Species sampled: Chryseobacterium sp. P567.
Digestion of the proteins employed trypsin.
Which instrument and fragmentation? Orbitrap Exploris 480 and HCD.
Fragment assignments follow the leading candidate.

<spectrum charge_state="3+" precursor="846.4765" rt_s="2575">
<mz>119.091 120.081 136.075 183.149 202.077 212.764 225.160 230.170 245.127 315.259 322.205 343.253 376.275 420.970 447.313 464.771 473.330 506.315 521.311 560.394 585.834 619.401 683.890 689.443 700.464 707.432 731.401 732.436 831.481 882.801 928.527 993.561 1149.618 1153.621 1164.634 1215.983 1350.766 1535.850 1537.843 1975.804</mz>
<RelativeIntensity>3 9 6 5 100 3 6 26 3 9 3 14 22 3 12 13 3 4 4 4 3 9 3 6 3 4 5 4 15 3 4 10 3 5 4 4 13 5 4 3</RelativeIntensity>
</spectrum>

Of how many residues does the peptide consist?
It contains 18 residues.

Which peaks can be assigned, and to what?
136.075 [imm Y] | 230.170 [whole tag] | 376.275 [y1] | 447.313 [y2] | 506.315 [b2] | 560.394 [y3] | 619.401 [b3] | 689.443 [y4] | 831.481 [b5] | 928.527 [b6] | 1153.621 [y8]

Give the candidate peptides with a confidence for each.
[TMT6plex]-YLLPDPIETLYATEELAK[TMT6plex]
Est. probability: 0.98